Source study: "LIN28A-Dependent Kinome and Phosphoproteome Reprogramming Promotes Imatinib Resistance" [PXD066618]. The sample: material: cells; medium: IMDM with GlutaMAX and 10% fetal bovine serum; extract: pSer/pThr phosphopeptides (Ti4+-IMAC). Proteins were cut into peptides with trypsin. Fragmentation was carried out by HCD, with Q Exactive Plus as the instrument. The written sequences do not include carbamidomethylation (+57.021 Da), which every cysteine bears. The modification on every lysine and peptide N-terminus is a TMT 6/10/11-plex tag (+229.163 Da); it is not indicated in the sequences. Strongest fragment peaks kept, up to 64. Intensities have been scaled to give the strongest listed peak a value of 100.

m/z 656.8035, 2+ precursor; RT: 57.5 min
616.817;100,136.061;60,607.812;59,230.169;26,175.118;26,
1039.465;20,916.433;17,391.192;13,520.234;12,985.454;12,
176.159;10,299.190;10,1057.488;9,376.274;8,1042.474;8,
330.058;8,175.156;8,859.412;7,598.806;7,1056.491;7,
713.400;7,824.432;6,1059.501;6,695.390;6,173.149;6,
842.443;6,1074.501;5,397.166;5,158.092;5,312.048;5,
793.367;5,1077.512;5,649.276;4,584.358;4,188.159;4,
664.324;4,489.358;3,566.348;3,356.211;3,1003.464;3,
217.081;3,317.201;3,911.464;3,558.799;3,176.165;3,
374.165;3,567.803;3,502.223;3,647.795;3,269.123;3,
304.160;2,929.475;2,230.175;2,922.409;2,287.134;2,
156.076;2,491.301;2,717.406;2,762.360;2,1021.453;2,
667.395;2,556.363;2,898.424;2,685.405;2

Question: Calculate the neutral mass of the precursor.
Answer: Applying (m/z − 1.00728) × 2 yields 1311.592 Da.

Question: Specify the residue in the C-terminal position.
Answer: Arginine, written R.

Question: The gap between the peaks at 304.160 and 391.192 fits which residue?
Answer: The peaks are 87.032 apart, matching serine (S) with residue mass 87.032.

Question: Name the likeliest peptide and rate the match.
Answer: S[Phospho]GPLEESER
Match probability: 99%

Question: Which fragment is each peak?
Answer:
* 175.118 = y1 +R
* 304.160 = y2 +E
* 391.192 = y3 +S
* 520.234 = y4 +E
* 649.276 = y5 +E
* 762.360 = y6 +L
* 859.412 = y7 +P
* 916.433 = y8 +G
* 397.166 = b1 +S[Phospho]
* 664.324 = b4 +GPL
* 793.367 = b5 +E
* 922.409 = b6 +E
* 158.092 = y1-NH3
* 287.134 = y2-NH3
* 374.165 = y3-NH3
* 502.223 = y4-H2O
* 898.424 = y8-H2O
* 356.211 = b2-H3PO4
* 566.348 = b4-H3PO4
* 695.390 = b5-H3PO4
* 824.432 = b6-H3PO4
* 911.464 = b7-H3PO4
* 607.812 = parent-H3PO4^2
* 647.795 = parent-H2O^2
* 230.169 = tag ion

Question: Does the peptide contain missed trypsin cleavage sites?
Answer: Zero.

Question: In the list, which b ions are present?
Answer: b1, b4, b5 and b6.